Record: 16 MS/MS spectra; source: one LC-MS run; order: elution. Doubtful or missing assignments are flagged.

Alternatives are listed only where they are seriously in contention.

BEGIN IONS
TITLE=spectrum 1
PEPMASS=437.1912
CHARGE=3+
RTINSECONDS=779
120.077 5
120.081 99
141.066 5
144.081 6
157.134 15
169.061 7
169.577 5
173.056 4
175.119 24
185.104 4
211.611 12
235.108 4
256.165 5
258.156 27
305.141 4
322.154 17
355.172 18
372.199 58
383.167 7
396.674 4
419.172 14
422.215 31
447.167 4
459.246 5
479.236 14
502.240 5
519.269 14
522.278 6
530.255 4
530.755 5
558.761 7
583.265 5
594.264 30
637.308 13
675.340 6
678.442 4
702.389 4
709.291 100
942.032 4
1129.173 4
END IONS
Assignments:
b_7-H2O 709.29
imm(F) 120.08
y_3-CH4SO 372.20
b_4-H2O 422.22
b_6-H2O 594.26
y_2-CH4SO 258.16
y_1 175.12
y_2 322.15
y_3-NH3 419.17
y_4-CH4SO 519.27
b_5-H2O 479.24
b_4-H2O++ 211.61
b_2-H2O 169.06
y_4 583.27
int GD 173.06
Assignment: EGPRGDDFNM[+15.9949]R 0.75

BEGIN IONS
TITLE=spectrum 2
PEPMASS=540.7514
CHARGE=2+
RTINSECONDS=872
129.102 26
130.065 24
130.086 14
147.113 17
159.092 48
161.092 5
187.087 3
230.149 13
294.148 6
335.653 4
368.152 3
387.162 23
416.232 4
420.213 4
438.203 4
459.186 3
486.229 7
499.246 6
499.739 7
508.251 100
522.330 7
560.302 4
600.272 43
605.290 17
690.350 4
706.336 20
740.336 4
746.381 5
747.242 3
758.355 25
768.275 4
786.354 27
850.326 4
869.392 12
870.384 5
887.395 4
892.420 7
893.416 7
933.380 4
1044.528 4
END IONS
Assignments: nothing assigned
Assignment: no peptide assigned

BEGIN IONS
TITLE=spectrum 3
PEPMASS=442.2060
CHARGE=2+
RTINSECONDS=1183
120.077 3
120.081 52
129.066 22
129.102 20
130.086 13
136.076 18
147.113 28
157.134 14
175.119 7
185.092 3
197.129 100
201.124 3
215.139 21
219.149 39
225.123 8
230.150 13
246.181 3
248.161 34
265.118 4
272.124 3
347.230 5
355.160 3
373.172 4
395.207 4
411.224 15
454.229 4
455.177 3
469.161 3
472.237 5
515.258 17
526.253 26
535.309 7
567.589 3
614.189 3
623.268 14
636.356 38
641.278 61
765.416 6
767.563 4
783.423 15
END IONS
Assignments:
y_5 641.28
y_2 248.16
y_1 147.11
y_4 526.25
a_2 215.14
y_1-H2O 129.10
imm(Y) 136.08
y_3 411.22
y_5-H2O 623.27
y_1-NH3 130.09
y_2-H2O 230.15
b_2-H2O 225.12
b_4-H2O 455.18
Assignment: EIDDYTK 0.95
Elemental formula: C38H58N8O16; Calculated monoisotopic mass: 882.3971 Da; Mass error: +0.4 ppm; Bonds covered: 5 of 6; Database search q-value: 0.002; Residues whose order the peaks leave open: E1-I2

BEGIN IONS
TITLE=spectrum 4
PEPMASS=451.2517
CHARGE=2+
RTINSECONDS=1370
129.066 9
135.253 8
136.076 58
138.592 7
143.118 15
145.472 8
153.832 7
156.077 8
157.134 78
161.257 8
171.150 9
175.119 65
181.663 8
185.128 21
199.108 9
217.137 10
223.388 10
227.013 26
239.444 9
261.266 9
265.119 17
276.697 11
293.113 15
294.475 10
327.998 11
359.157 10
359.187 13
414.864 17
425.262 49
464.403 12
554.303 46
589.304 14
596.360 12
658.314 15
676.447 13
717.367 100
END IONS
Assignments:
y_5 717.37
a_2 157.13
y_1 175.12
imm(Y) 136.08
y_3 425.26
y_4 554.30
b_2 185.13
int YE-CO 265.12
int YE 293.11
y_5++ 359.19
Assignment: AIYELHR 0.45

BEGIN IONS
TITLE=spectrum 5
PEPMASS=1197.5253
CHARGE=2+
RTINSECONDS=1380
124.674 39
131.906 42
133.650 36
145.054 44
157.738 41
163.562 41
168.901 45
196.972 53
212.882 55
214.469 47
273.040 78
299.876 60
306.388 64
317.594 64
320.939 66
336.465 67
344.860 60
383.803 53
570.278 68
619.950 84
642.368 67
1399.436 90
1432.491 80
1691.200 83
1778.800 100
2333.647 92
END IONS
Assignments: nothing assigned
Assignment: unassigned

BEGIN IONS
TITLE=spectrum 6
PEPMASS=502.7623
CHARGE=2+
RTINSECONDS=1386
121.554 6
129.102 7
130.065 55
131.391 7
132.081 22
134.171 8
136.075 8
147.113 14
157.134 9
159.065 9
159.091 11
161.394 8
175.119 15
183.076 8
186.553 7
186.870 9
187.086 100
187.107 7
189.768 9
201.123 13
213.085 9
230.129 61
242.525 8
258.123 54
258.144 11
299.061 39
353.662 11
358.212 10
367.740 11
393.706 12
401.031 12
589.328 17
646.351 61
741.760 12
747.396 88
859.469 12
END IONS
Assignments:
y_8 747.40
a_2 230.13
y_7 646.35
b_2 258.12
y_6 589.33
y_1 147.11
int SL 201.12
y_2-NH3 258.14
imm(W) 159.09
y_1-H2O 129.10
Assignment: AWTGGGSLQK 0.90
Elemental formula: C44H69N13O14; Calculated monoisotopic mass: 1003.5087 Da; Mass error: +1.3 ppm; Bonds covered: 4 of 9; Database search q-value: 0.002; Residues whose order the peaks leave open: A1-W2, G5-Q9

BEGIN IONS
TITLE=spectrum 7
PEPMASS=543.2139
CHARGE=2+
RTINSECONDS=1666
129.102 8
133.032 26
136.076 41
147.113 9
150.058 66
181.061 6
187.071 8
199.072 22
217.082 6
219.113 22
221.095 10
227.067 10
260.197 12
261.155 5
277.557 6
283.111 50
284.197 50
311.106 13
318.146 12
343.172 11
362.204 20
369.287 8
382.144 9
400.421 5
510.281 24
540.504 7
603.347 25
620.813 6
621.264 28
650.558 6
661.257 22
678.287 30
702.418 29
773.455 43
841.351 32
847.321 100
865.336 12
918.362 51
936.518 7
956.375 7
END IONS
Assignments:
b_7-H2O 847.32
y_1 150.06
b_8-H2O 918.36
imm(Y) 136.08
y_7 841.35
y_6 678.29
b_5-H2O 661.26
b_7 865.34
int DRA 343.17
y_2 221.10
b_2-H2O 227.07
int AD 187.07
y_8 956.38
a_2 217.08
Assignment: EDYDRADAM 0.95
Elemental formula: C43H64N12O19S; Calculated monoisotopic mass: 1084.4131 Da; Mass error: +0.1 ppm; Bonds covered: 5 of 8; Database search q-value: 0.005; Residues whose order the peaks leave open: D4-D7
Likely interfering peptide: M[+15.9949]YAVIQTGGK/2 at m/z 542.28, with y_1 147.11, y_3 261.16, b_2 311.11, y_4 362.20, b_3 382.14, y_6 603.35, y_7 702.42, y_8 773.46, y_9 936.52

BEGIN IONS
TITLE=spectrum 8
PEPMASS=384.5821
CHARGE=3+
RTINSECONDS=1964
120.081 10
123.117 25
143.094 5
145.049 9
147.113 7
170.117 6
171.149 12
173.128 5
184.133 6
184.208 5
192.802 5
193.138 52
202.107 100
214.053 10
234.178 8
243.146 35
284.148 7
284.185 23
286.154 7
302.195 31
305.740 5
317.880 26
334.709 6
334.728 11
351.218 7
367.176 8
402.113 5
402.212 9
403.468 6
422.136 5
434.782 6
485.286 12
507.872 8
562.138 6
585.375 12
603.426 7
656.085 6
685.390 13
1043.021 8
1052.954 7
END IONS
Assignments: nothing assigned
Assignment: not identified

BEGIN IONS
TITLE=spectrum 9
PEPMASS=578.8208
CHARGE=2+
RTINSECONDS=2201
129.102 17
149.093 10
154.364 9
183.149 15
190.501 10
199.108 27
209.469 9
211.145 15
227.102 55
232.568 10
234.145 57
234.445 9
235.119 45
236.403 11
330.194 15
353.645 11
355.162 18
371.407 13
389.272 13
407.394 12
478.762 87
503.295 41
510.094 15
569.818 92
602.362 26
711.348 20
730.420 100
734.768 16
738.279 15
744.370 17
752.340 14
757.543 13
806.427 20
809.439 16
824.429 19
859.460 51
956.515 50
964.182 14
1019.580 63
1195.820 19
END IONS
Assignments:
precursor-H2O++ 569.82
y_9 1019.58
y_2 234.15
b_2 235.12
b_7-H2O 806.43
b_6 711.35
b_7 824.43
y_1-H2O 129.10
y_7 809.44
b_3-H2O 330.19
Assignment: HPLYAELVSK 0.90
Elemental formula: C54H85N13O15; Calculated monoisotopic mass: 1155.6288 Da; Mass error: -1.5 ppm; Bonds covered: 6 of 9; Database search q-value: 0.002; Residues whose order the peaks leave open: Y4-E6, S9-K10
Likely interfering peptide: LSPEQVTQVR/2 at m/z 578.82, with y_4 503.30, y_5 602.36, y_6 730.42, y_7 859.46, y_8 956.52

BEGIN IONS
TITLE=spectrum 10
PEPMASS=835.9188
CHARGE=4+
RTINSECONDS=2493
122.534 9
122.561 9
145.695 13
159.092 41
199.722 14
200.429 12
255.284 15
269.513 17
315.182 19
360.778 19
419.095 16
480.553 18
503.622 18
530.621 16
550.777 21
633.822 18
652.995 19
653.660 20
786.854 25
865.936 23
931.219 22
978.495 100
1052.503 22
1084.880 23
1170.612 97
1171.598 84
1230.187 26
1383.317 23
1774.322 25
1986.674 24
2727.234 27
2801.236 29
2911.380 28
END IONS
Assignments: nothing assigned
Assignment: unidentified

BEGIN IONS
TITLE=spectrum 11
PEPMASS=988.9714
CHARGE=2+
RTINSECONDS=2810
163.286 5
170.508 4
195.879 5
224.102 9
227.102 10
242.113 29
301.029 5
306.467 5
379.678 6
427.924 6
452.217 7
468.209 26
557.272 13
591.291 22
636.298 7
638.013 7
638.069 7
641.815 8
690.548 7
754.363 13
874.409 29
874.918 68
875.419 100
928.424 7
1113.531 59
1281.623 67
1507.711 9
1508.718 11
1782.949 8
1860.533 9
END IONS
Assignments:
y_18++ isotope 875.42
y_18++ 874.92
y_13 1281.62
y_11 1113.53
y_8 874.41
int PGS 242.11
int PGSPE 468.21
y_5 591.29
y_15++ 754.36
y_11++ 557.27
y_15 isotope 1508.72
int EP 227.10
int PGS-H2O 224.10
y_15 1507.71
y_9-NH3 928.42
b_5-H2O 452.22
Assignment: VEPGSPEPAPAAPADEGMVR 0.90
Elemental formula: C84H133N23O30S; Calculated monoisotopic mass: 1975.9309 Da; Mass error: -1.4 ppm; Bonds covered: 6 of 19; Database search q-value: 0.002; Residues whose order the peaks leave open: V1-E2, P3-S5, P6-E7, P8-A9, P10-A12, P13-D15, E16-R20

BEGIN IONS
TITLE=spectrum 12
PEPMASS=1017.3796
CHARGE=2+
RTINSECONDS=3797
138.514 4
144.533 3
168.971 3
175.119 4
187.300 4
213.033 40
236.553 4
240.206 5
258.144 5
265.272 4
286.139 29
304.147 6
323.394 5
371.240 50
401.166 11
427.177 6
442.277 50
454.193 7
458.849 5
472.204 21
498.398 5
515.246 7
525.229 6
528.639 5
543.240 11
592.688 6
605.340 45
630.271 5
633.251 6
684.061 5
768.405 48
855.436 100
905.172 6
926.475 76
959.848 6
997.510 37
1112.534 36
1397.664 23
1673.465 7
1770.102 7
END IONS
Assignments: nothing assigned
Assignment: no confident match

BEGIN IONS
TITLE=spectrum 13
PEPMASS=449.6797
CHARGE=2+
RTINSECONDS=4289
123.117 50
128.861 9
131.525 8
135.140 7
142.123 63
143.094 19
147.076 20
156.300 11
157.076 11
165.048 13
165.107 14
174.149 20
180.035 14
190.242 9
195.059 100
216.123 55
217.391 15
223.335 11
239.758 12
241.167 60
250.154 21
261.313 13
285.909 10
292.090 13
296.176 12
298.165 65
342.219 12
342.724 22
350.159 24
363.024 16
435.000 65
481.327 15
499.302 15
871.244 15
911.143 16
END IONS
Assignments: nothing assigned
Assignment: unknown

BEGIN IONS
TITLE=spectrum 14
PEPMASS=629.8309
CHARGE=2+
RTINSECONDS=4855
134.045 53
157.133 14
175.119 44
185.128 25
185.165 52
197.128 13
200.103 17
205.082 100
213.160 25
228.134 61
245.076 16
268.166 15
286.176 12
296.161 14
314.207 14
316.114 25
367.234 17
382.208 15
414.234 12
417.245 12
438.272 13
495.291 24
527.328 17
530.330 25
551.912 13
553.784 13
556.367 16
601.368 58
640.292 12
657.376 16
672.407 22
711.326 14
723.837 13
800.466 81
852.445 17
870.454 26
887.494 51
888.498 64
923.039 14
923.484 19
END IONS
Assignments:
y_2 205.08
y_1 134.05
a_2 185.17
b_9 870.45
b_2 213.16
int DEA 316.11
b_6-H2O 495.29
b_10-H2O 923.48
b_4-H2O 367.23
b_9-H2O 852.45
int AAG 200.10
int LTA-H2O 268.17
b_3 314.21
b_5-H2O 438.27
int LTA 286.18
Assignment: VLTAAGLDEALAD 0.85
Elemental formula: C54H91N13O21; Calculated monoisotopic mass: 1257.6452 Da; Mass error: +1.6 ppm; Bonds covered: 5 of 12; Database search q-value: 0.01; Residues whose order the peaks leave open: V1-L2, A4-E9, A10-L11

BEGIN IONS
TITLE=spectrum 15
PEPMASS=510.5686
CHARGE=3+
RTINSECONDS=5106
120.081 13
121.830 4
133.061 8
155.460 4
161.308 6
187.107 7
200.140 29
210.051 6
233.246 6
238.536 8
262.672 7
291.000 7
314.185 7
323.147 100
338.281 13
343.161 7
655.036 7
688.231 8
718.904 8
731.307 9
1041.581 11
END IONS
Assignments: nothing assigned
Assignment: none found

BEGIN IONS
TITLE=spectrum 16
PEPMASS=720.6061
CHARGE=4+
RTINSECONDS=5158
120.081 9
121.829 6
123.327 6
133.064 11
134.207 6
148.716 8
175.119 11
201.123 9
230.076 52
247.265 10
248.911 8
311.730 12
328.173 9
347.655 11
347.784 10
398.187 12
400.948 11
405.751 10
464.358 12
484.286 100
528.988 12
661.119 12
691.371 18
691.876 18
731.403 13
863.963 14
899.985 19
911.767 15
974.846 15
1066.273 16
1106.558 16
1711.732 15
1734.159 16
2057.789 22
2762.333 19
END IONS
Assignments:
y_8++ 484.29
b_2 230.08
y_12++ isotope 691.88
y_12++ 691.37
y_15++ 863.96
y_1 175.12
Assignment: DNIDNEMHLALTMGEIDPERPTLVR 0.60

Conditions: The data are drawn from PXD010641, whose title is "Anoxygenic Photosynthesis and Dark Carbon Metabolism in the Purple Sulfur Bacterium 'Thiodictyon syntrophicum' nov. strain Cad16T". Biological source: Candidatus Thiodictyon syntrophicum str. Cad16. Purple sulfur bacterium str. Cad16T cultures were incubated in dialysis bags in the Lake Cadagno chemocline for three months. Samples were taken during day (light) and night (dark) to compare the proteome by label-free quantitative proteomics. Cell pellets lysed in sodium deoxycholate, sonicated, digested with iST kit; nanoLC C18 column, Q Exactive DDA, label-free quantification with MaxQuant. Sample conditions: strain: Cad16T; genome: GCA_002813775.1; material: cells from in situ dialysis bag culture; medium: autotrophic Pfennig's medium II; setting: Lake Cadagno chemocline, in situ. Digestion protease: trypsin. Acquired on Q Exactive with HCD.